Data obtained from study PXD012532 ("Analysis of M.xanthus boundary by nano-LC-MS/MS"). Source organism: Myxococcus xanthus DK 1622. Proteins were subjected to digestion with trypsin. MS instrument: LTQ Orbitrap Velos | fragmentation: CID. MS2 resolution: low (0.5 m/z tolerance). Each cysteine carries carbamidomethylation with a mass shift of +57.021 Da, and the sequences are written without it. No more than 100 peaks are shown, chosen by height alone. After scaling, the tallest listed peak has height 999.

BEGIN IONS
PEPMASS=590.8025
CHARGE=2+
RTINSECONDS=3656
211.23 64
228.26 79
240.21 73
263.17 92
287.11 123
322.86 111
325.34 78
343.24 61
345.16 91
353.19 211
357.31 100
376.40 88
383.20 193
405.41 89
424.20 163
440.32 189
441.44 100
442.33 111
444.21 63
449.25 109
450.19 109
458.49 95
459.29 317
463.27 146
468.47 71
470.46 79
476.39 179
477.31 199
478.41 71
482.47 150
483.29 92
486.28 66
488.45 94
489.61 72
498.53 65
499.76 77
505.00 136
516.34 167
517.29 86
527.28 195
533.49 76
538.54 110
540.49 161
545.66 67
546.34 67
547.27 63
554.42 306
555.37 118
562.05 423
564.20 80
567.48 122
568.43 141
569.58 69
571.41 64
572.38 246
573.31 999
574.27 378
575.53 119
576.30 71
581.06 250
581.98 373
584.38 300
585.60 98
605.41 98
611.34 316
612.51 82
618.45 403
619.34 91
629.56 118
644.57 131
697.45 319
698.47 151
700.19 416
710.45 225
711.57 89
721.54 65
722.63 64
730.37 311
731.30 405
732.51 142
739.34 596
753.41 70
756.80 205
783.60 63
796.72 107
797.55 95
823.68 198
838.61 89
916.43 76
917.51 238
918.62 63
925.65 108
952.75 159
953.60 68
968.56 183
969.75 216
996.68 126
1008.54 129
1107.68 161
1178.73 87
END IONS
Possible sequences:
- ALASVFESGSGR 99%
Elemental formula: C50H81N15O18; Precursor mass error: +1.7 ppm; Bond coverage: 3 of 11; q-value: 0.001; From protein: Alpha-2-macroglobulin (MXAN_2417, Q1D9N6); Peptide ends: one end was not made by the enzyme
Fragment annotation: a3 228.26, b4-18 325.34, b4 343.24, b5-18 424.20, b5 442.33, y5 463.27, b6-18 571.41, prec-18^2 581.98, y7 739.34